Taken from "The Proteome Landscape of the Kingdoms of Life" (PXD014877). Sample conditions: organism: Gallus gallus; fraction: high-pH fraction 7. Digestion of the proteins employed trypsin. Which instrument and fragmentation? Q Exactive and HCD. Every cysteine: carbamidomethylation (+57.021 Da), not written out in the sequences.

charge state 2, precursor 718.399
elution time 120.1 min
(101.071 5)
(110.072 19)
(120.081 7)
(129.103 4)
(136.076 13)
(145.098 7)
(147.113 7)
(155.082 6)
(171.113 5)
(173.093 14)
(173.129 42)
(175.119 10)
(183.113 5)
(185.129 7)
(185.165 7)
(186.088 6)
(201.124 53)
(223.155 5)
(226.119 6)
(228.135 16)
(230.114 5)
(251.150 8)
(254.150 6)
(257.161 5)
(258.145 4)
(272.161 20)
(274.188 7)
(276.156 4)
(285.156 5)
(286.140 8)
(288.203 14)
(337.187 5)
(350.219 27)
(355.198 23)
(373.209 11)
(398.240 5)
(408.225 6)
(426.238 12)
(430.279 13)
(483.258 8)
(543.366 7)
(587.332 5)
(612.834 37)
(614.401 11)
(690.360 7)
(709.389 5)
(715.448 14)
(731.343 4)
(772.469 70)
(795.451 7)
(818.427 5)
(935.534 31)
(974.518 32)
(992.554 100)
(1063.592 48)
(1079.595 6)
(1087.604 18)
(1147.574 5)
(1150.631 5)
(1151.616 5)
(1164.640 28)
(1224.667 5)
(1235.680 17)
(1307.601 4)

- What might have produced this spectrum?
  SLATAGYGTALGVVR
Estimated confidence: 99%

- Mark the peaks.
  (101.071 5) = ?
(110.072 19) = ?
(120.081 7) = ?
(129.103 4) = ?
(136.076 13) = imm Y
(145.098 7) = internal AT-CO
(147.113 7) = ?
(155.082 6) = internal AT-H2O
(171.113 5) = internal LG
(173.093 14) = internal AT
(173.129 42) = a2
(175.119 10) = y1
(183.113 5) = b2-H2O
(185.129 7) = internal LA
(185.165 7) = ?
(186.088 6) = ?
(201.124 53) = b2
(223.155 5) = ?
(226.119 6) = ?
(228.135 16) = ?
(230.114 5) = internal TAG
(251.150 8) = ?
(254.150 6) = b3-H2O
(257.161 5) = y2-NH3
(258.145 4) = ?
(272.161 20) = b3
(274.188 7) = y2
(276.156 4) = ?
(285.156 5) = ?
(286.140 8) = ?
(288.203 14) = ?
(337.187 5) = ?
(350.219 27) = ?
(355.198 23) = b4-H2O
(373.209 11) = b4
(398.240 5) = ?
(408.225 6) = ?
(426.238 12) = b5-H2O
(430.279 13) = y4
(483.258 8) = b6-H2O
(543.366 7) = y5
(587.332 5) = ?
(612.834 37) = ?
(614.401 11) = y6
(690.360 7) = ?
(709.389 5) = precursor-H2O++
(715.448 14) = y7
(731.343 4) = ?
(772.469 70) = y8
(795.451 7) = ?
(818.427 5) = ?
(935.534 31) = y9
(974.518 32) = ?
(992.554 100) = y10
(1063.592 48) = y11
(1079.595 6) = ?
(1087.604 18) = ?
(1147.574 5) = ?
(1150.631 5) = ?
(1151.616 5) = ?
(1164.640 28) = y12
(1224.667 5) = ?
(1235.680 17) = y13
(1307.601 4) = ?